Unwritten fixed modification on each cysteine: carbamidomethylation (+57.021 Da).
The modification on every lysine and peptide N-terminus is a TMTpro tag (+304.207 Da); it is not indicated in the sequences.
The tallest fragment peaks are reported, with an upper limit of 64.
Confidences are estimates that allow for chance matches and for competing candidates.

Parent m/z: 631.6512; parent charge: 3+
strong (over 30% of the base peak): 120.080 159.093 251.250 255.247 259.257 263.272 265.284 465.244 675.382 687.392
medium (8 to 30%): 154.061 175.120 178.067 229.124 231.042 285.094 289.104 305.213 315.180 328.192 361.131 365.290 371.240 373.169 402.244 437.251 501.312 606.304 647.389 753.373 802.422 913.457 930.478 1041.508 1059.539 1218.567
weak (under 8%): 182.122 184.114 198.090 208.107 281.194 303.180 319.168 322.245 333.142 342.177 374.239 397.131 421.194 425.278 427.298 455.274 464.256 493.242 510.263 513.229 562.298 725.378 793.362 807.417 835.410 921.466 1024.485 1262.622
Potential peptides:
1) CPLCQQDWVVQR: confident
Molecular formula: C75[13C]7H130N22[15N]2O23S2
Theoretical neutral mass: 1891.9358 Da
Mass error: -2.1 ppm
Matched intensity: 36%
Source protein: RING-box protein 2 (Rnf7, A0A8C2MV87)
Position in protein: 99-110
Taxon: Cricetulus griseus
Precursor neutral mass: 1891.932 Da
Order not shown by the fragments: none
Marked peaks: 159.093 = imm(W), 175.120 = y1+, 303.180 = y2+, 305.213 = tag ion, 402.244 = y3+, 437.251 = a1+, 465.244 = b1+, 501.312 = y4+, 562.298 = b2+, 647.389 = a3+, 675.382 = b3+, 687.392 = y5+, 802.422 = y6+, 807.417 = a4+, 835.410 = b4+, 913.457 = y7-NH3+, 930.478 = y7+, 1041.508 = y8-NH3+, 1218.567 = y9+

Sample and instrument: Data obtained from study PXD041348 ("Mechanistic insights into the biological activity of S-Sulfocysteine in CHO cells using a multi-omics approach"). The sample analysed here came from Cricetulus griseus. Sample details: run type: fraction series; strain: CHO-K1 GS; material: cells; extract: tryptic peptides, high pH reversed-phase fraction; fraction: fraction 3. The digestion used trypsin. Instrument for these spectra: timsTOF Pro.